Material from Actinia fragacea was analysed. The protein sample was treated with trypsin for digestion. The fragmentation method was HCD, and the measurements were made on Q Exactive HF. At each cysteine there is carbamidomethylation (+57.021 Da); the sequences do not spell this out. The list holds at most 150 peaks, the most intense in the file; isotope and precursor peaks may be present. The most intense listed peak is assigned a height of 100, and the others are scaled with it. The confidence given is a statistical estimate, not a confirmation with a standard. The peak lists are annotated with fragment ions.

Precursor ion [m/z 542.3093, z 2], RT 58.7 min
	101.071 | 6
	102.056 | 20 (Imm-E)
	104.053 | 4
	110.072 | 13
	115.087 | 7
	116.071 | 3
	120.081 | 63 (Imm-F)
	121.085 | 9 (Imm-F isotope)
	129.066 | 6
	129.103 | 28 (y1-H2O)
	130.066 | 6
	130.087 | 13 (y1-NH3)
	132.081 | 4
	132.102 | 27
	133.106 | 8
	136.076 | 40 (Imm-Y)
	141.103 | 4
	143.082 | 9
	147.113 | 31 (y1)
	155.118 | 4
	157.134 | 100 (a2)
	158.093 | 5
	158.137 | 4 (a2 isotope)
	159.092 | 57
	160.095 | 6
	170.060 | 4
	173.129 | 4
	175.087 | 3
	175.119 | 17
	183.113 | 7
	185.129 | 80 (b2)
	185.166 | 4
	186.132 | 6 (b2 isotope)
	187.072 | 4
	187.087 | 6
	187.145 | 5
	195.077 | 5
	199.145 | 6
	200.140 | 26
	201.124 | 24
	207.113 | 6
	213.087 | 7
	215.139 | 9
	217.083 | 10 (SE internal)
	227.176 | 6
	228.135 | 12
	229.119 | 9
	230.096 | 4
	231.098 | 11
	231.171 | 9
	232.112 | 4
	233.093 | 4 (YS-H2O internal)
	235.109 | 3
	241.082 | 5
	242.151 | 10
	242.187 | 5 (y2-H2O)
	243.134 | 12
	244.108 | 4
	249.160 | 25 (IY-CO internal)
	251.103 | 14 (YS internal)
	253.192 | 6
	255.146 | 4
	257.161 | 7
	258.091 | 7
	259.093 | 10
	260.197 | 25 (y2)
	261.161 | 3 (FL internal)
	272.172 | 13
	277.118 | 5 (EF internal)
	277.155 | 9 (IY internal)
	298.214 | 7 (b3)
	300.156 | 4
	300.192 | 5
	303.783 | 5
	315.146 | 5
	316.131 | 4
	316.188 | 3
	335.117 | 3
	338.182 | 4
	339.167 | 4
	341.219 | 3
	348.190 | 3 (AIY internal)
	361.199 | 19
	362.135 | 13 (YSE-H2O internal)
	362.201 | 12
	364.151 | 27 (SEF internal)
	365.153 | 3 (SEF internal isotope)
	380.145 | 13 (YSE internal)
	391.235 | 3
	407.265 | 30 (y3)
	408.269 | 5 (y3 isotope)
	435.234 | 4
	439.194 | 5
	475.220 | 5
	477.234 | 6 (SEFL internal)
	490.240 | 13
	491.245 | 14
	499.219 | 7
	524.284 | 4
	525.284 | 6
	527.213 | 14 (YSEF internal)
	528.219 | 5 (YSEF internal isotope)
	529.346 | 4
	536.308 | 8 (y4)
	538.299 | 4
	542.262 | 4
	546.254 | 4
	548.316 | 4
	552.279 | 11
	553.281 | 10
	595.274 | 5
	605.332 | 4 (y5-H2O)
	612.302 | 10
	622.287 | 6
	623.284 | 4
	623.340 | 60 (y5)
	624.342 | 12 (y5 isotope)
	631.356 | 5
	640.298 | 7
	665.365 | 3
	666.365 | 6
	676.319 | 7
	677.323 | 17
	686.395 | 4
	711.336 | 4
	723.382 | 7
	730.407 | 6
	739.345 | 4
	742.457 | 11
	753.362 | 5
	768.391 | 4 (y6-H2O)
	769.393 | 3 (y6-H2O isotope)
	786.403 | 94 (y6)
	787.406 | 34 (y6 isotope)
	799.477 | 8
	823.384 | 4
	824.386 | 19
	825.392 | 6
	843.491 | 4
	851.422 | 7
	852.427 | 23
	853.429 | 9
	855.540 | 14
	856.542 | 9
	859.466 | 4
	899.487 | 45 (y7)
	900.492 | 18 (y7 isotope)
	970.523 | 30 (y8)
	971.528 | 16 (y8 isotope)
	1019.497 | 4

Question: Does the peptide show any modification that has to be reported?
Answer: Nope.

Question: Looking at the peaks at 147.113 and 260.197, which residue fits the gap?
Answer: Delta = 113.084; match: leucine or isoleucine (L/I) (residue mass 113.084).

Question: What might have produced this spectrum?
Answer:
1. LAIYSEFLK	0.99